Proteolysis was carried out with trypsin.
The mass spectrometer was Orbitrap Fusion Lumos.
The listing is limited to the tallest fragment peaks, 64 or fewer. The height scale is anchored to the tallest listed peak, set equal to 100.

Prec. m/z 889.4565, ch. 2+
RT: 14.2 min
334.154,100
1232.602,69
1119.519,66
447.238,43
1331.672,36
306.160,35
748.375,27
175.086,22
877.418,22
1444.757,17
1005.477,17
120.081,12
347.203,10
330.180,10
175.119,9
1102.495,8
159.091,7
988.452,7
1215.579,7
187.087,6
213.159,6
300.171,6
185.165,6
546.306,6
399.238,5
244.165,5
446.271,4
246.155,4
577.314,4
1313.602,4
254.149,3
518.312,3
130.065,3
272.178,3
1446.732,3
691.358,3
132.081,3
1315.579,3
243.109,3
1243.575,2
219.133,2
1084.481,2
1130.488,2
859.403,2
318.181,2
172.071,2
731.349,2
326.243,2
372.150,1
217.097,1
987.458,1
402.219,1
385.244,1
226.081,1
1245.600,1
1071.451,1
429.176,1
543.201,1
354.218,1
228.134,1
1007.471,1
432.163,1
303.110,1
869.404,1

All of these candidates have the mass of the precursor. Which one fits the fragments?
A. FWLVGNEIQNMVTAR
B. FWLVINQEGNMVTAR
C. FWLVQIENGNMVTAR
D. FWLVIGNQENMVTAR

B - FWLVINQEGNMVTAR. Per candidate, the matched b and y ions number 12 for A, 16 for B, 13 for C and 13 for D.

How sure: 99%
Peak identities:
| m/z | ion |
|---|---|
| 120.08 | imm(F) |
| 159.09 | imm(W) |
| 172.07 | int. GN |
| 175.12 | y1+ |
| 185.17 | int. LV-CO |
| 213.16 | int. LV |
| 228.13 | int. IN |
| 243.11 | int. NQ |
| 246.16 | y2+ |
| 300.17 | int. WL |
| 303.11 | int. GNM |
| 306.16 | a2+ |
| 326.24 | int. LVI |
| 330.18 | y3-NH3+ |
| 334.15 | b2+ |
| 347.20 | y3+ |
| 372.15 | int. NQE |
| 399.24 | int. WLV |
| 446.27 | y4+ |
| 447.24 | b3+ |
| 518.31 | a4+ |
| 546.31 | b4+ |
| 577.31 | y5+ |
| 691.36 | y6+ |
| 731.35 | y7-NH3+ |
| 748.38 | y7+ |
| 859.40 | y8-H2O+ |
| 877.42 | y8+ |
| 987.46 | y9-H2O+ |
| 988.45 | y9-NH3+ |
| 1005.48 | y9+ |
| 1102.50 | y10-NH3+ |
| 1119.52 | y10+ |
| 1215.58 | y11-NH3+ |
| 1232.60 | y11+ |
| 1331.67 | y12+ |
| 1444.76 | y13+ |